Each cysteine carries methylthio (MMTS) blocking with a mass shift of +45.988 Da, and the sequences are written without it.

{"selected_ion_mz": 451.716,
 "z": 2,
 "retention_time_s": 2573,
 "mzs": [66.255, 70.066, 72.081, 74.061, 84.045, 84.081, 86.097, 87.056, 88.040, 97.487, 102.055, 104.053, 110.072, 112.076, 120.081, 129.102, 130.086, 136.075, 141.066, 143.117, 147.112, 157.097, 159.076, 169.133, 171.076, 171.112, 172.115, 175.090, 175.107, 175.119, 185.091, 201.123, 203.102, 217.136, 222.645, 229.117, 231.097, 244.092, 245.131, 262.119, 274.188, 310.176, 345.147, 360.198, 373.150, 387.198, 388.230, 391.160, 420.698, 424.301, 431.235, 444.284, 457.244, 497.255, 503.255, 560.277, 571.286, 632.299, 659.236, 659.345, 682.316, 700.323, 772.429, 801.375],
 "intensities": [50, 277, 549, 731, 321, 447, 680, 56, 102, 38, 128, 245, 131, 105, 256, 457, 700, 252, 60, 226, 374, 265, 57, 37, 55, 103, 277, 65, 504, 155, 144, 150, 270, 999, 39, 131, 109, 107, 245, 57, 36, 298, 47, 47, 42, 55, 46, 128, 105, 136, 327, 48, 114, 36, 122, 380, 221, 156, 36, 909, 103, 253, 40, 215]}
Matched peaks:
y1	147.112
y2	310.176
y3	457.244
y4	571.286
y5	700.323
y6	801.375
b2	203.102
y1-H2O	129.102
y1-NH3	130.086
y5-H2O	682.316
b2-H2O	185.091
a1	74.061
a2	175.107
int ENF-H2O	373.150
int ENF	391.160
immonium E-H2O	84.045
immonium K-NH3	84.081
immonium N	87.056
immonium E	102.055
immonium F	120.081
immonium Y	136.075
Likeliest peptide: TTENFYK (prob. 0.99)
Monoisotopic mass: 901.4181 Da | Backbone bonds with an ion: 6 of 6 | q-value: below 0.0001 | Precursor neutral mass: 901.417 Da

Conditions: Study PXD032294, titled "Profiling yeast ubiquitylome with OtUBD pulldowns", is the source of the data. Organism: Saccharomyces cerevisiae. Recorded for this sample: material: whole cell lysate, affinity pulldown eluate; medium: YPD; time: mid-exponential phase. The proteins had been digested by trypsin. Acquisition was done on Q Exactive.